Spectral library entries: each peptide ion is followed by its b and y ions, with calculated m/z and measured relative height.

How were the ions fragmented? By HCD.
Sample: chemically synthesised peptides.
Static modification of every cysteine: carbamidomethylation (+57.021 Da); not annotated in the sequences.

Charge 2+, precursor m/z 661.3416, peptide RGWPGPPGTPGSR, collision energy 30
(175.119 69%) [y1]
(214.130 6%) [b2]
(384.704 7%) [y8++]
(400.209 50%) [b3]
(416.225 29%) [y4]
(461.741 28%) [y10++]
(554.283 39%) [b5]
(651.336 8%) [b6]
(768.400 28%) [y8]
(825.421 23%) [y9]
(906.458 100%) [b9]
(922.474 67%) [y10]
(1108.553 10%) [y11]
(1147.564 29%) [b12]
(1165.575 62%) [y12]